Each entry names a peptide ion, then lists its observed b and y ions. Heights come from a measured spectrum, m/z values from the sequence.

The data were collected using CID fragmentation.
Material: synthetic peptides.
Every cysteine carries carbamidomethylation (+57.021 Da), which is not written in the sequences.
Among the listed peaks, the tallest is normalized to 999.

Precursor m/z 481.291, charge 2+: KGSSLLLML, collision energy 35
mz=186.124 int=1 <b2>
mz=237.140 int=1 <b5(2+)>
mz=263.142 int=405 <y2>
mz=273.156 int=3 <b3>
mz=350.224 int=48 <b7(2+)>
mz=360.188 int=7 <b4>
mz=376.226 int=115 <y3>
mz=415.744 int=496 <b8(2+)>
mz=473.272 int=50 <b5>
mz=489.311 int=19 <y4>
mz=586.356 int=221 <b6>
mz=602.395 int=9 <y5>
mz=689.427 int=3 <y6>
mz=699.440 int=924 <b7>
mz=776.459 int=1 <y7>
mz=830.480 int=999 <b8>
mz=833.480 int=10 <y8>

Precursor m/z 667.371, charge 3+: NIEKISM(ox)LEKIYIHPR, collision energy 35
mz=205.119 int=3 <y3(2+)>
mz=228.134 int=80 <b2>
mz=243.140 int=12 <b4(2+)>
mz=272.172 int=114 <y2>
mz=343.193 int=17 <y5(2+)>
mz=343.198 int=17 <b6(2+)>
mz=357.177 int=65 <b3>
mz=399.735 int=51 <y6(2+)>
mz=409.231 int=161 <y3>
mz=463.782 int=84 <y7(2+)>
mz=473.257 int=14 <b8(2+)>
mz=485.272 int=26 <b4>
mz=522.315 int=246 <y4>
mz=528.303 int=31 <y8(2+)>
mz=537.779 int=22 <b9(2+)>
mz=598.356 int=101 <b5>
mz=601.826 int=23 <b10(2+)>
mz=658.363 int=313 <y10(2+)>
mz=658.368 int=313 <b11(2+)>
mz=685.378 int=548 <y5>
mz=685.388 int=548 <b6>
mz=701.879 int=256 <y11(2+)>
mz=739.900 int=97 <b12(2+)>
mz=758.421 int=398 <y12(2+)>
mz=796.442 int=53 <b13(2+)>
mz=798.462 int=324 <y6>
mz=822.469 int=365 <y13(2+)>
mz=832.423 int=59 <b7>
mz=864.971 int=63 <b14(2+)>
mz=886.990 int=999 <y14(2+)>
mz=913.498 int=69 <b15(2+)>
mz=926.557 int=102 <y7>
mz=943.532 int=11 <y15(2+)>
mz=945.507 int=42 <b8>
mz=1055.600 int=25 <y8>
mz=1074.550 int=129 <b9>
mz=1168.684 int=9 <y9>
mz=1202.645 int=33 <b10>
mz=1315.719 int=3 <y10>
mz=1315.729 int=3 <b11>
mz=1591.876 int=1 <b13>

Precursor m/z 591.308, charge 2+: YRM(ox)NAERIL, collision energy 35
mz=245.186 int=64 <y2>
mz=291.129 int=4 <b4(2+)>
mz=301.187 int=8 <y5(2+)>
mz=320.172 int=174 <b2>
mz=358.208 int=19 <y6(2+)>
mz=401.287 int=605 <y3>
mz=431.726 int=8 <y7(2+)>
mz=467.207 int=58 <b3>
mz=469.219 int=999 <b7(2+)>
mz=509.777 int=90 <y8(2+)>
mz=525.761 int=363 <b8(2+)>
mz=530.330 int=100 <y4>
mz=581.250 int=37 <b4>
mz=601.367 int=119 <y5>
mz=652.287 int=55 <b5>
mz=715.410 int=145 <y6>
mz=781.330 int=333 <b6>
mz=862.445 int=228 <y7>
mz=937.431 int=6 <b7>
mz=1018.546 int=5 <y8>

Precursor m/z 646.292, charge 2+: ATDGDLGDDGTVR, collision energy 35
mz=274.187 int=27 <y2>
mz=288.119 int=62 <b3>
mz=345.140 int=22 <b4>
mz=360.170 int=1 <y7(2+)>
mz=375.235 int=15 <y3>
mz=416.712 int=11 <y8(2+)>
mz=432.257 int=103 <y4>
mz=460.167 int=135 <b5>
mz=474.225 int=10 <y9(2+)>
mz=502.736 int=14 <y10(2+)>
mz=547.283 int=125 <y5>
mz=560.249 int=183 <y11(2+)>
mz=573.251 int=255 <b6>
mz=610.773 int=68 <y12(2+)>
mz=630.273 int=64 <b7>
mz=662.310 int=145 <y6>
mz=719.332 int=999 <y7>
mz=745.300 int=60 <b8>
mz=832.416 int=356 <y8>
mz=860.327 int=67 <b9>
mz=917.348 int=14 <b10>
mz=947.443 int=86 <y9>
mz=1004.464 int=146 <y10>
mz=1018.396 int=17 <b11>
mz=1117.464 int=27 <b12>
mz=1119.491 int=165 <y11>
mz=1220.539 int=1 <y12>